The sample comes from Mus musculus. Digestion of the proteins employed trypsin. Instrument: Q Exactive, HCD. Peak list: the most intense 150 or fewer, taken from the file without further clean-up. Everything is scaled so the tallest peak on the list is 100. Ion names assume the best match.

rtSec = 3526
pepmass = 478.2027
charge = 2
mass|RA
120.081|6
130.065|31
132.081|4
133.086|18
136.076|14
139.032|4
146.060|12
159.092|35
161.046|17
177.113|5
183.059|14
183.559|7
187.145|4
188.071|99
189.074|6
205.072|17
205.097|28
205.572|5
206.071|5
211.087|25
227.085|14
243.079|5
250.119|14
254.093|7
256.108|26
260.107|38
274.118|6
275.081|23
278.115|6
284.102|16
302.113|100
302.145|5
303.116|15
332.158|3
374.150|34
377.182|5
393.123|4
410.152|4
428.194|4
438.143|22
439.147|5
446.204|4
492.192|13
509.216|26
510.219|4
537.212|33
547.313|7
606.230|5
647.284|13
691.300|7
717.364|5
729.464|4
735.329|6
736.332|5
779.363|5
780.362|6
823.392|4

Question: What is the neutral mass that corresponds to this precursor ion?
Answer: That works out to 954.391 Da: (m/z − 1.00728) × 2.

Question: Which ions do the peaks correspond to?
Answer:
  205.097 y1 +W
  260.107 b2 +VC[Carbamidomethyl]
  374.150 b3 +N
  537.212 b4 +Y
  302.113 y2-H2O
  509.216 a4
  377.182 NYV internal
  438.143 C[Carbamidomethyl]NY internal
  136.076 Y immonium
  159.092 W immonium
  303.116 y2-H2O M+1
  439.147 C[Carbamidomethyl]NY internal M+1
  510.219 a4 M+1

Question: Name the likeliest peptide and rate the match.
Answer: VC[Carbamidomethyl]NYVDW - 90%

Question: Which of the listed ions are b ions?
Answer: b2, b3 and b4.